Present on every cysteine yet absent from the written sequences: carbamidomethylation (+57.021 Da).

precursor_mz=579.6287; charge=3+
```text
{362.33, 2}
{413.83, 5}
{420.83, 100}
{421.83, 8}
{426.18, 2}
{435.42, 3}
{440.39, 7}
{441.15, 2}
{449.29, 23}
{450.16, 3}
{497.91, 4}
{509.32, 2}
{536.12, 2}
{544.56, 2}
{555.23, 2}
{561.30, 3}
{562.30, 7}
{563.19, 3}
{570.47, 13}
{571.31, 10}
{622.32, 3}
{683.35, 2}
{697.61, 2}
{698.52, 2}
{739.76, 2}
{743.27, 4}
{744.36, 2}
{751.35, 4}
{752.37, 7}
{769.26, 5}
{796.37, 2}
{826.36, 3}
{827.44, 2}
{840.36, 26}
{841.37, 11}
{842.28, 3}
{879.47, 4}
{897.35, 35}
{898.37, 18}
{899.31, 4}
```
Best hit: DVKPAEEGAPPSPVESK
Confidence: secure
Modifications: none; Calculated monoisotopic mass: 1735.8628 Da; Error: +0.8 ppm; Intensity explained: 68%; Protein match: Uncharacterized protein (KP509_37G062800, A0A8T2Q9P0); Organism: Ceratopteris richardii
Assigned peaks:
840.36	y8
420.83	y8^2
769.26	b7
826.36	b8 +G
413.83	b8^2
897.35	b9 +A
449.29	b9^2
497.91	b10^2 +P
622.32	b6-18
751.35	b7-18
841.37	y8 M+1
898.37	b9 M+1

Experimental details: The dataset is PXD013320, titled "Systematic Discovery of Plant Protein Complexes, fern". Organism: Ceratopteris richardii. Native protein complexes of fern (Ceratopteris richardii) frond extract were separated by size exclusion chromatography to profile co-fractionating proteins. Runs are consecutive fractions of a single separation, with no treatment comparison. Conditions of this sample: run type: fraction series; material: frond extract; extract: native extract, size exclusion chromatography. Digestion: trypsin. Measured on Orbitrap Fusion. Low-resolution MS/MS; allow 0.5 m/z on fragment masses.